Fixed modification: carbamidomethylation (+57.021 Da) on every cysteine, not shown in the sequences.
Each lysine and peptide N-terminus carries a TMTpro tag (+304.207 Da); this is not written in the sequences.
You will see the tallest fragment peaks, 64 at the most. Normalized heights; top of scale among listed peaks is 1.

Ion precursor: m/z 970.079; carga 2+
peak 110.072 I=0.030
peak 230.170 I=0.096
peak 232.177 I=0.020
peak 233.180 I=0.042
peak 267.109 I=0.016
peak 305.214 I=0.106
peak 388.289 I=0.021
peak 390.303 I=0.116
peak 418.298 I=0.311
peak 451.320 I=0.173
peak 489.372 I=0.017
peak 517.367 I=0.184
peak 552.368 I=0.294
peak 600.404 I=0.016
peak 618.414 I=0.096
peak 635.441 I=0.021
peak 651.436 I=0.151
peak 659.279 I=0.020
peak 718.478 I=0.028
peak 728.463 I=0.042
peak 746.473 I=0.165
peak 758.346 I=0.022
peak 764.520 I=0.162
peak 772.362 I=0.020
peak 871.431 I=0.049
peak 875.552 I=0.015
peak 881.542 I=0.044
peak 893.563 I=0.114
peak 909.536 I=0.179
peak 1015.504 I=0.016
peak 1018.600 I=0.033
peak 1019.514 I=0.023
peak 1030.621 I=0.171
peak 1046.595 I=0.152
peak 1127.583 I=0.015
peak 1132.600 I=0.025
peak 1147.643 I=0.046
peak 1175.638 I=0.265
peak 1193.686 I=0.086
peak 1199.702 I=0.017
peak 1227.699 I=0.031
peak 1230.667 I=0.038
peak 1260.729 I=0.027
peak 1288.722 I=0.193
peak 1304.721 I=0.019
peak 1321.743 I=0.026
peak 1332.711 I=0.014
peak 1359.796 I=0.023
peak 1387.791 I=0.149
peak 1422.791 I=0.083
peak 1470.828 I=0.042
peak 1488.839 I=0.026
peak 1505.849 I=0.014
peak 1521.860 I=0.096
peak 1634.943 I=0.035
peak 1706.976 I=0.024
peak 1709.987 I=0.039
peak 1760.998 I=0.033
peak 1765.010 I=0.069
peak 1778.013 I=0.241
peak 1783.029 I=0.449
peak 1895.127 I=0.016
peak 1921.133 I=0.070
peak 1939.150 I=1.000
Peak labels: 110.07 H immonium, 267.11 HE internal, 305.21 tag ion, 390.30 a1, 418.30 b1, 451.32 y1, 489.37 a2, 517.37 b2, 552.37 y2, 600.40 b3-H2O, 618.41 b3, 651.44 y3, 718.48 a4, 728.46 b4-H2O, 746.47 b4, 764.52 y4, 875.55 y5-H2O, 881.54 a5, 893.56 y5, 909.54 b5, 1018.60 a6, 1030.62 y6, 1046.60 b6, 1147.64 a7, 1175.64 b7, 1193.69 y7, 1260.73 a8, 1288.72 b8, 1304.72 y8-NH3, 1321.74 y8, 1359.80 a9, 1387.79 b9, 1422.79 y9, 1470.83 b10-H2O, 1488.84 b10, 1521.86 y10, 1939.15 parent
Call: IVTQYHELVTK
Probability: 99%
Molecular formula: C77[13C]14H149N17[15N]4O24
Calculated mass: 1938.1435 Da
Share of listed intensity explained: 76%
Neutral mass: 1938.143 Da

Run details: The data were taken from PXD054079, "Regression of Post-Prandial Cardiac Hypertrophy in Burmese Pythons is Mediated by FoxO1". Sample: Python bivittatus. Conditions of this sample: material: heart ventricle tissue; mixed: pooled feeding timepoints (TMT multiplex). The proteins had been digested by trypsin. Instrument | Q Exactive HF-X. Peaks come from MaxQuant's processed lists, in which most multiply charged fragments are given as 1+.